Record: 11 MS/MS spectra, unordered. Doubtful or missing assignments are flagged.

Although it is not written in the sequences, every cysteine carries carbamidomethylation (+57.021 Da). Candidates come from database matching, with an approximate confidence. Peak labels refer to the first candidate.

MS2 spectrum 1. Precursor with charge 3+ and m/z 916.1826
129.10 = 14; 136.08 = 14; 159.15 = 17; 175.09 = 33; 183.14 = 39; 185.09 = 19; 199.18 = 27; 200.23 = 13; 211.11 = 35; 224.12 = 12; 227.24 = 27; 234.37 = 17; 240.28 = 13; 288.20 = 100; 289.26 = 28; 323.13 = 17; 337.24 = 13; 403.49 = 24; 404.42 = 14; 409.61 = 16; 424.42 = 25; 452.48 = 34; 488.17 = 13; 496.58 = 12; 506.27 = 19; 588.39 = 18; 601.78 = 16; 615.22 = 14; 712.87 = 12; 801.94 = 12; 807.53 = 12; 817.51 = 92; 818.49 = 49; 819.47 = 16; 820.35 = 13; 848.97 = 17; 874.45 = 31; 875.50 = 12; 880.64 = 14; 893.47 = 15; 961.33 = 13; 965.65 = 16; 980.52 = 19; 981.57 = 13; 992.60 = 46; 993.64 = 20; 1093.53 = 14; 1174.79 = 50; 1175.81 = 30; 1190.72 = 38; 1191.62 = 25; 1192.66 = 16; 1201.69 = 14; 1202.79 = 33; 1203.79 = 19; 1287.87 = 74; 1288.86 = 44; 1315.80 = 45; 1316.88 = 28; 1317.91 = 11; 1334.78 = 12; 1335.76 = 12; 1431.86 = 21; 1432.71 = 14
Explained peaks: y1 175.09, y2 288.20, y7 817.51, y8 980.52, y9 1093.53, y10 1190.72, y12 1334.78, y13 1431.86, b5 452.48, b10 992.60, b12 1202.79, b13 1315.80, b19++ 965.65, b4-H2O 337.24, a2 159.15, a12 1174.79, immonium Y 136.08, y7 isotope 818.49, y8 isotope 981.57, b10 isotope 993.64, y10 isotope 1191.62, b12 isotope 1203.79, b13 isotope 1316.88, y12 isotope 1335.76, y13 isotope 1432.71
Likeliest peptide: VSPAPRPSSLPILPSGPIYPGLFDIR
Assignment confidence: fairly high
Formula: C129H204N32O34
Share of listed intensity explained: 50%
Order taken from the database: V1-P5, R6-L10, P11-I12, S15-G16, P20-D24

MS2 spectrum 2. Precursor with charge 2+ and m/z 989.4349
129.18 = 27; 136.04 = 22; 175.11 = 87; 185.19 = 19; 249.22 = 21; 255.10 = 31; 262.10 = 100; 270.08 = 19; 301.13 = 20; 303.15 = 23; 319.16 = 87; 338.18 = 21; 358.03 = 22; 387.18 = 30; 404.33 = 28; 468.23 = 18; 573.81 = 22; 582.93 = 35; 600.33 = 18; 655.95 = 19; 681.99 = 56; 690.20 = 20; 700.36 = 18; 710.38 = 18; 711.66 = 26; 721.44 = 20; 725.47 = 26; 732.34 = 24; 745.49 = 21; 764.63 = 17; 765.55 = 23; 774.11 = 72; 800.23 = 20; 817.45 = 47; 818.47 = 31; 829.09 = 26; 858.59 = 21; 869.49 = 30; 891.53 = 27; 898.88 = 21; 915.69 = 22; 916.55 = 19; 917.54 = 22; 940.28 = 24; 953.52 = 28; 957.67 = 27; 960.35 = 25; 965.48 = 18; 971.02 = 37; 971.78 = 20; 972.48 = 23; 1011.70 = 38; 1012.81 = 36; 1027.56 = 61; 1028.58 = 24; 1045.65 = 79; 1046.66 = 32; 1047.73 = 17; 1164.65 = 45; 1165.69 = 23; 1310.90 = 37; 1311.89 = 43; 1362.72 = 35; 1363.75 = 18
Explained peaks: y1 175.11, y2 338.18, y5 732.34, y6 869.49, y8 1027.56, y9 1164.65, y9++ 582.93, y11 1362.72, y11++ 681.99, y12++ 725.47, y13++ 774.11, b2 262.10, b3 319.16, b3-H2O 301.13, a4 404.33, immonium Y 136.04, y8 isotope 1028.58, y9 isotope 1165.69, y11 isotope 1363.75
Likeliest peptide: M[Oxidation]NGLPSPTHSAHCSFYR
Assignment confidence: high
Formula: C84H124N26O26S2
Share of listed intensity explained: 41%
Order taken from the database: M1-N2, P7-T8, S10-A11, C13-F15

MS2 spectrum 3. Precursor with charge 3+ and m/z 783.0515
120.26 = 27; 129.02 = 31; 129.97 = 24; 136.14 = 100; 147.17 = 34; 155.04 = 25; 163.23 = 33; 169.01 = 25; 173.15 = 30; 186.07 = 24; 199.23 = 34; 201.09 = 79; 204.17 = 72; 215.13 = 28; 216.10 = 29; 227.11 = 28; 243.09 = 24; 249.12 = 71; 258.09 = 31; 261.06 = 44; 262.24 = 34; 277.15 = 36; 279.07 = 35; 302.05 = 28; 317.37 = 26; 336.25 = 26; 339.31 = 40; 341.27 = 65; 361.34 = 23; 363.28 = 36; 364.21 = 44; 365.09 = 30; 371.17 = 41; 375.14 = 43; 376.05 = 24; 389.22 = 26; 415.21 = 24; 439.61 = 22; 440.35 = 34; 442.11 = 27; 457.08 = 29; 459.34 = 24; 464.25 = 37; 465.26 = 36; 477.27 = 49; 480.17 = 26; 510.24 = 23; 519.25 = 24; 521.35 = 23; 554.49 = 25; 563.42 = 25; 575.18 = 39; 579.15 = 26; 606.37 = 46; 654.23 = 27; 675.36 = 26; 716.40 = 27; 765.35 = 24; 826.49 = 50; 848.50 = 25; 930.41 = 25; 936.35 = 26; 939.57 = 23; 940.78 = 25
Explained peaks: y1 147.17, y2 204.17, y3 317.37, y4 464.25, y7 826.49, y8 939.57, b2 201.09, b3 364.21, b4 477.27, b5 606.37, b4-H2O 459.34, b6-H2O 716.40, a2 173.15, a3 336.25, immonium F 120.26, immonium Y 136.14
Likeliest peptide: AEYLEQLPGMM[Oxidation]ELFSQFLGK
Assignment confidence: medium
Alternative assignments: AEYLEQLPGM[Oxidation]MELFSQFLGK, very low

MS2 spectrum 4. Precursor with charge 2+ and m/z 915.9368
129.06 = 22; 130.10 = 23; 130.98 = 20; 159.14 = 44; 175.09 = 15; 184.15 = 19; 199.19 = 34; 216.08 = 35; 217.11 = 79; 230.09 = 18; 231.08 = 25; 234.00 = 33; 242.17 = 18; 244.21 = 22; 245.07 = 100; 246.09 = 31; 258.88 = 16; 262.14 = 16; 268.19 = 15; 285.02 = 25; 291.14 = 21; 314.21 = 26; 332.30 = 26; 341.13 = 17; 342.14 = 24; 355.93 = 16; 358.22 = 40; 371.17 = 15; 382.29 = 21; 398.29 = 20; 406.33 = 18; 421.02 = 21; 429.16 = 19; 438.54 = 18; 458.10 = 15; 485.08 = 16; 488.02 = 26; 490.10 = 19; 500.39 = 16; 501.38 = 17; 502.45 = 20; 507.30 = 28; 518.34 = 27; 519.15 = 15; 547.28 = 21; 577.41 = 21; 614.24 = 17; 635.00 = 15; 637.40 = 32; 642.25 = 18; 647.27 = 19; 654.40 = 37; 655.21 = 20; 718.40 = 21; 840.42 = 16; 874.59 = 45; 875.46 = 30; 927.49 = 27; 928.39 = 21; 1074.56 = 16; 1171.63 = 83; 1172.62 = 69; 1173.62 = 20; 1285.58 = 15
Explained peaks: y3 291.14, y4 406.33, y5 507.30, y6 654.40, y7 840.42, y8 927.49, y9 1074.56, y10 1171.63, b3 216.08, b6 547.28, y1-H2O 129.06, y1-NH3 130.10, b5-H2O 382.29, y6 isotope 655.21, y10 isotope 1172.62
Likeliest peptide: TGGSPFLPFSWFTDSGK
Assignment confidence: high
Formula: C87H119N19O25
Share of listed intensity explained: 27%
Order taken from the database: T1-G3, S4-F6, S15-K17

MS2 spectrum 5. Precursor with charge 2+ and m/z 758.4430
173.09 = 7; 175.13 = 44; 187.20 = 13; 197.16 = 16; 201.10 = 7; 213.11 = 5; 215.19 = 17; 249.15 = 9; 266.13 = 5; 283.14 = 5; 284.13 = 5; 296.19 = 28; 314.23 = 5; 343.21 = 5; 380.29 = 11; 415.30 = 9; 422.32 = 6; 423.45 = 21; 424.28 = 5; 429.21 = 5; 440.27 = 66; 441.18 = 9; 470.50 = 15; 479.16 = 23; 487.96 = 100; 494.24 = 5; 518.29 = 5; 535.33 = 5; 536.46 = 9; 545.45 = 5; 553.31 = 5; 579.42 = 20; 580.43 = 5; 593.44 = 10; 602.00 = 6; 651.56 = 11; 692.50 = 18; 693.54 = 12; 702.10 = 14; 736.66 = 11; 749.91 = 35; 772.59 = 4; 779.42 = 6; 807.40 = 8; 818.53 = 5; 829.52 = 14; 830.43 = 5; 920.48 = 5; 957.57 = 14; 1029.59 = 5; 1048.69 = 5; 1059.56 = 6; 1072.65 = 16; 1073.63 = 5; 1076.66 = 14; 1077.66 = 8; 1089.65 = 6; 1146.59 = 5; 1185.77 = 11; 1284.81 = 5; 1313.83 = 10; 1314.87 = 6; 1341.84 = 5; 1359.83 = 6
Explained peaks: y1 175.13, y3 343.21, y4 440.27, y8++ 487.96, y9 1089.65, y9++ 545.45, y10++ 602.00, y11++ 651.56, y12++ 702.10, b2 215.19, b3 314.23, b7 807.40, b8 920.48, b9 1076.66, b12 1341.84, y4-H2O 422.32, y5-NH3 579.42, y6-NH3 692.50, y7-NH3 829.52, y8-NH3 957.57, y9-NH3 1072.65, y9-H2O++ 536.46, y10-NH3 1185.77, y11-NH3 1284.81, b2-H2O 197.16, b3-H2O 296.19, b9-NH3 1059.56, a2 187.20, a7 779.42, a9 1048.69, a12 1313.83, parent-H2O++ 749.91, y4 isotope 441.18, y5-NH3 isotope 580.43, y7-NH3 isotope 830.43, y9-NH3 isotope 1073.63, b9 isotope 1077.66
Likeliest peptide: ITVLDQHLRPPAR
Assignment confidence: high
Formula: C67H114N22O18
Share of listed intensity explained: 73%
Order taken from the database: Q6-H7, P11-A12

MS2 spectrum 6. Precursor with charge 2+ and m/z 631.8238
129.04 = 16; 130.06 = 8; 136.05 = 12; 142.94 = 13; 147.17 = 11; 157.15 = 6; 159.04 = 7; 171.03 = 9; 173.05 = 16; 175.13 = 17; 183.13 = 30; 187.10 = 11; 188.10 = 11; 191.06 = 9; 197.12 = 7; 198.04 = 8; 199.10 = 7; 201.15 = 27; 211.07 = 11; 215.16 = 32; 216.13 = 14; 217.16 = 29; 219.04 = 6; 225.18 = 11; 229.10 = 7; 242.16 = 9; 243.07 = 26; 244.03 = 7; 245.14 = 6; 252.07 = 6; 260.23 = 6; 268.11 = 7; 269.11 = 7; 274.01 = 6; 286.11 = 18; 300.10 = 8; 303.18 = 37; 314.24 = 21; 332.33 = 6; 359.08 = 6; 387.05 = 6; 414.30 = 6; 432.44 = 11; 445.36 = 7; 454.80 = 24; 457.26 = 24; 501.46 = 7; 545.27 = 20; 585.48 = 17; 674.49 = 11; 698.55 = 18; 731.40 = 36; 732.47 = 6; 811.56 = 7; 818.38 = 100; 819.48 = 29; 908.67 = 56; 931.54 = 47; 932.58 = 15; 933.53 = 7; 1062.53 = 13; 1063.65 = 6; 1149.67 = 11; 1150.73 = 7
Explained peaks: y1 175.13, y2 303.18, y4 545.27, y5 674.49, y6 731.40, y7 818.38, y8 931.54, y9 1062.53, y10 1149.67, b2 201.15, b3 332.33, b4 445.36, y1-H2O 157.15, y2-NH3 286.11, y3-H2O 414.30, y8-H2O++ 457.26, b2-H2O 183.13, b3-H2O 314.24, a2 173.05, y6 isotope 732.47, y7 isotope 819.48, y8 isotope 932.58, y9 isotope 1063.65, y10 isotope 1150.73
Likeliest peptide: LSMLSGELEQR
Assignment confidence: high
Formula: C52H91N15O19S
Share of listed intensity explained: 51%
Order taken from the database: L8-E9

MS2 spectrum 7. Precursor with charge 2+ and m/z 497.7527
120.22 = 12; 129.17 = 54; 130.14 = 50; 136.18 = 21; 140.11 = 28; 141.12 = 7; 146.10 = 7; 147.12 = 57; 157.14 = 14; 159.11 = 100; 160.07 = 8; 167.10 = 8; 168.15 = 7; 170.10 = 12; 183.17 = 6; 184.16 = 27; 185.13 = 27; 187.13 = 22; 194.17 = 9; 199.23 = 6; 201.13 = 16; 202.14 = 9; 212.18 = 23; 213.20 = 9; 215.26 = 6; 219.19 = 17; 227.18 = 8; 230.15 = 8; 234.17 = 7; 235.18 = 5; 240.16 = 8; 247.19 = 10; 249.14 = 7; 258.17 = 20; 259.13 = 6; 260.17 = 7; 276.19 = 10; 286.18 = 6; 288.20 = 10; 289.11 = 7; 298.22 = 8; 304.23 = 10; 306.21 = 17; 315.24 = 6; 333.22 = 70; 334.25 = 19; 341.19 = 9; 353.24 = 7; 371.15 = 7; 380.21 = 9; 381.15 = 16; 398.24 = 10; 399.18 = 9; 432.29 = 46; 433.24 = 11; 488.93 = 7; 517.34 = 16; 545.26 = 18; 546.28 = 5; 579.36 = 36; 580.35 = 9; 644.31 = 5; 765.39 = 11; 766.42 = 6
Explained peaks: y1 147.12, y2 276.19, y3 333.22, y4 432.29, y5 579.36, y6 765.39, b2 230.15, y1-H2O 129.17, y2-H2O 258.17, y3-H2O 315.24, b2-H2O 212.18, b3-H2O 398.24, b4-H2O 545.26, b5-H2O 644.31, parent-H2O++ 488.93, immonium F 120.22, immonium W 159.11, y4 isotope 433.24, y5 isotope 580.35, y6 isotope 766.42
Likeliest peptide: QTWFVGEK
Assignment confidence: high
Formula: C47H67N11O13
Share of listed intensity explained: 50%
Order taken from the database: Q1-T2

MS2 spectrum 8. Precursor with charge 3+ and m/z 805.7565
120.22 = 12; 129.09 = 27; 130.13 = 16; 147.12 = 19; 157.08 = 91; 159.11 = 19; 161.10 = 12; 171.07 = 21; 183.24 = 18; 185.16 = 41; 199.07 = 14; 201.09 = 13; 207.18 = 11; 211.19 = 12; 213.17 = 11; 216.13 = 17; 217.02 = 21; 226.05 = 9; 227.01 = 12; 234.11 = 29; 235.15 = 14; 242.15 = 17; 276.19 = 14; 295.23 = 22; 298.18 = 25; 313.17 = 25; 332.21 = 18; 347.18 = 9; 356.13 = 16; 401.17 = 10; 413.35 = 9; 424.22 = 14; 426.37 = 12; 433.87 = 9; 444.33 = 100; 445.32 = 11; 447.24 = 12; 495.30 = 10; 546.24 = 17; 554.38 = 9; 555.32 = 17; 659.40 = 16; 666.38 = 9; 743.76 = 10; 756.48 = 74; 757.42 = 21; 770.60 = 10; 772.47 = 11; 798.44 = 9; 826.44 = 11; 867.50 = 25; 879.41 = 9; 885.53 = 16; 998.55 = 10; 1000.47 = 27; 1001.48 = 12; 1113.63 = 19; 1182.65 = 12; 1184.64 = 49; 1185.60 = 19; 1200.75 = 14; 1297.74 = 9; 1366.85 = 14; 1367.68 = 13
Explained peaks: y1 147.12, y2 234.11, y3 347.18, y4 444.33, y6 659.40, y7 756.48, b2 185.16, b8 772.47, b12 1184.64, b13 1297.74, y1-H2O 129.09, y2-H2O 216.13, y5-H2O 554.38, y5-NH3 555.32, y8-NH3 867.50, a2 157.08, immonium F 120.22, y4 isotope 445.32, y7 isotope 757.42, b12 isotope 1185.60
Likeliest peptide: AISSEGARPTVDLSFQPSQPLSK
Assignment confidence: fairly high
Formula: C105H171N29O36
Share of listed intensity explained: 49%
Order taken from the database: A1-I2, S3-R8, P9-D12, S14-Q16, S18-Q19

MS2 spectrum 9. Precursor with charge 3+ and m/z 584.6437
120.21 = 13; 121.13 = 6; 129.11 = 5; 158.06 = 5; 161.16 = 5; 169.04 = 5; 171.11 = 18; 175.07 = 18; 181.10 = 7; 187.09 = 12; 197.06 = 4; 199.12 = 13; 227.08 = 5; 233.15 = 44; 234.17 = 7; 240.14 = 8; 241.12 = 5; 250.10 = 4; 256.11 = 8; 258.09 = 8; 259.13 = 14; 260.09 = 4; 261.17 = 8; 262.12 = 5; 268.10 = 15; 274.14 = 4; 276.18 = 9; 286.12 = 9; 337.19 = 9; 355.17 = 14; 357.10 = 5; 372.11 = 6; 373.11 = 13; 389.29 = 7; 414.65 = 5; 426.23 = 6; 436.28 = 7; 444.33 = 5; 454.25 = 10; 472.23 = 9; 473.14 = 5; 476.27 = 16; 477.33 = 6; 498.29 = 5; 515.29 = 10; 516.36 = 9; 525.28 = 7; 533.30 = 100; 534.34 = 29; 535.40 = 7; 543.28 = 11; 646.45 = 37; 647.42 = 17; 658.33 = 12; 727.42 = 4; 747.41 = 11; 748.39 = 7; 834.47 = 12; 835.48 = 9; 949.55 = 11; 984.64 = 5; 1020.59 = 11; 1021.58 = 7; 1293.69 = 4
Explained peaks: y1 175.07, y2 276.18, y3 389.29, y4 476.27, y5 533.30, y6 646.45, y7 747.41, y8 834.47, y9 949.55, y10 1020.59, y13 1293.69, b2 261.17, y1-NH3 158.06, y2-NH3 259.13, y5-H2O 515.29, a2 233.15, immonium F 120.21, y4 isotope 477.33, y5 isotope 534.34, y7 isotope 748.39, y10 isotope 1021.58
Likeliest peptide: LFPTSSVADSTLGSLTR
Assignment confidence: high
Formula: C76H126N20O27
Share of listed intensity explained: 53%
Order taken from the database: L1-F2, P3-T4, S5-V7

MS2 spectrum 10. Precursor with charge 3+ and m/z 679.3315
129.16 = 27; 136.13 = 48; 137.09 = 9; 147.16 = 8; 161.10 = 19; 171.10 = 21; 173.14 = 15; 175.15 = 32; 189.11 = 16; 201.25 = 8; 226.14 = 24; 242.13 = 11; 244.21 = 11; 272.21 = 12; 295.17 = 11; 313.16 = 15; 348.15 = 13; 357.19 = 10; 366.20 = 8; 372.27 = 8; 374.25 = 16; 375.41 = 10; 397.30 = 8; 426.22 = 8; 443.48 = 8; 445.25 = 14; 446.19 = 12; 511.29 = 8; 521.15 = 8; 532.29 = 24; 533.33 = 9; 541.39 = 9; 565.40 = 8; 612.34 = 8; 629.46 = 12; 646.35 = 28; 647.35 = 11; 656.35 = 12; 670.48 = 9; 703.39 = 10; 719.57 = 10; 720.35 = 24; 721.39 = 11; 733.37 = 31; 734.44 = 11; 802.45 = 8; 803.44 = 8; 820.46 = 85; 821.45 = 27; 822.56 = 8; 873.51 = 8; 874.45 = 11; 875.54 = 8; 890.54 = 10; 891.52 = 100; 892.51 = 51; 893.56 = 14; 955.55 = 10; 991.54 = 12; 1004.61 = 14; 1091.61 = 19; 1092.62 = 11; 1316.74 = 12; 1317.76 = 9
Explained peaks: y1 175.15, y3 374.25, y4 445.25, y5 532.29, y6 646.35, y7 733.37, y8 820.46, y9 891.52, y10 1004.61, y11 1091.61, y13 1316.74, b2 189.11, b5 521.15, b7 720.35, y8-H2O 802.45, y9-NH3 874.45, b2-H2O 171.10, b3-H2O 242.13, b7-NH3 703.39, a2 161.10, b4-NH3 or y3-NH3 357.19, y5 isotope 533.33, y6 isotope 647.35, b7 isotope 721.39, y7 isotope 734.44, y8 isotope 821.45, y9 isotope 892.51, y11 isotope 1092.62, y13 isotope 1317.76
Likeliest peptide: TSANM[Oxidation]KAPQSLASSNSAQAR
Assignment confidence: high
Formula: C80H138N28O32S
Share of listed intensity explained: 61%
Order taken from the database: T1-S2, A3-M5, K6-A7, P8-Q9, Q18-A19

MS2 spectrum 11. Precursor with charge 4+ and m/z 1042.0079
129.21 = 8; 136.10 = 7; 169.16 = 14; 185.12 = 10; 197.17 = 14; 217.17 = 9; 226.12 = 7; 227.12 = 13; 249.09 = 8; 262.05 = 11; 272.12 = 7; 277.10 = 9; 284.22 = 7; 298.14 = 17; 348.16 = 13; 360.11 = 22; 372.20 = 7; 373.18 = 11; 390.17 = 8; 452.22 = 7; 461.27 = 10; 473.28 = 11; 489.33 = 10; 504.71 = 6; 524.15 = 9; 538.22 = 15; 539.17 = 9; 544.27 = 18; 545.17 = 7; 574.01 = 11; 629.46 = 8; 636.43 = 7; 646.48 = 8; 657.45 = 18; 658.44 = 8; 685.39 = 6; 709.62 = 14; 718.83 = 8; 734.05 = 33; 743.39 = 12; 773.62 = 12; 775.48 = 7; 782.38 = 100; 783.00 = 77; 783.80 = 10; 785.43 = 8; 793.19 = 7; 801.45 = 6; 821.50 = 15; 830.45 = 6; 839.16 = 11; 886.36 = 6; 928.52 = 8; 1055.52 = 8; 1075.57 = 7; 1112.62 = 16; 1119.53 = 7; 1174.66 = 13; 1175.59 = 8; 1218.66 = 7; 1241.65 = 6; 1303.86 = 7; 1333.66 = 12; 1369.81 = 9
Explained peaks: y2 262.05, y3 390.17, y4 489.33, y5 636.43, y7 821.50, y9 1055.52, y10 1112.62, y11 1241.65, y13 1369.81, y13++ 685.39, y14++ 734.05, y15++ 782.38, y16++ 839.16, b2 217.17, b3 348.16, b11 1119.53, y1-H2O 129.21, y3-H2O 372.20, y3-NH3 373.18, b8-H2O 785.43, b9-H2O 886.36, a8 775.48, immonium Y 136.10
Likeliest peptide: TDMTGPEATKSPEEGAETPVYLALLPPGAEGPHGQFVQDK
Assignment confidence: fairly high
Formula: C183H282N46O63S
Share of listed intensity explained: 40%
Order taken from the database: T1-D2, T4-S11, P12-L24, G28-A29, P32-H33, G34-Q35, D39-K40

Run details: Sample species: Rattus norvegicus. The study asks how semisynthetic fusicoccin-A derivatives, which promote neurite outgrowth, change the 14-3-3 protein interactome in neurons. Lysates of cultured rat cortical neurons were pulled down with GST-14-3-3 epsilon (wild type or the K49E binding mutant) in the presence of fusicoccin-A, FC-NCPC or ethanol vehicle, and the bound proteins were identified by LC-MS/MS. Digest: trypsin. The experiment used Orbitrap Fusion as its mass spectrometer. Expect fragment mass errors of up to 0.5 m/z.